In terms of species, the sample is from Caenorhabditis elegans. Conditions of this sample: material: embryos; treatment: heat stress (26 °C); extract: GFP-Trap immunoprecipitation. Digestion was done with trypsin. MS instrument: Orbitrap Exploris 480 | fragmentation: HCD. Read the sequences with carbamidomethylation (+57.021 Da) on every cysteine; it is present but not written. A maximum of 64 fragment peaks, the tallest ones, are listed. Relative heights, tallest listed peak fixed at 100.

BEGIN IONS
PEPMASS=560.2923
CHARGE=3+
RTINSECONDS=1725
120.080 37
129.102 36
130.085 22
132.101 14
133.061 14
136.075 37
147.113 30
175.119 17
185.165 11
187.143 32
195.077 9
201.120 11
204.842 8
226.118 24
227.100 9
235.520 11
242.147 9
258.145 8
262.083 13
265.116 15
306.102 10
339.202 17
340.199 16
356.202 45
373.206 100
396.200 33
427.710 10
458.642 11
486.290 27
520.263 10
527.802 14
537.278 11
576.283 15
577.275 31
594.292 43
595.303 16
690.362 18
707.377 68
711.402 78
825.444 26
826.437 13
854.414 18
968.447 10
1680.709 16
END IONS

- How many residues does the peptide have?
  15 residues in total.

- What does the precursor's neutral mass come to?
  Applying (m/z − 1.00728) × 3 yields 1677.855 Da.

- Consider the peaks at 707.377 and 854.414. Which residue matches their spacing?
  The step is 147.037; methionine (M) with oxidation has residue mass 147.035 and matches it.

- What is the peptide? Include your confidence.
  QAHSLGLM(+15.99)NPQIPEK (near certain, 99%)

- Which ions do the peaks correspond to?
  129.102 = y1-H2O | 130.085 = y1-NH3 | 147.113 = y1 | 226.118 = int. PQ | 227.100 = int. PE | 242.147 = int. QI | 258.145 = y2-H2O | 262.083 = int. M(+15.99)N | 339.202 = int. PQI | 356.202 = y6 2+ | 373.206 = y3 | 427.710 = b8 2+ | 486.290 = y4 | 537.278 = b5 | 576.283 = b6-H2O | 577.275 = b6-NH3 | 594.292 = b6 | 690.362 = b7-NH3 | 707.377 = b7 | 711.402 = y6 | 825.444 = y7 | 854.414 = b8 | 968.447 = b9

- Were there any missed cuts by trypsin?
  None were missed.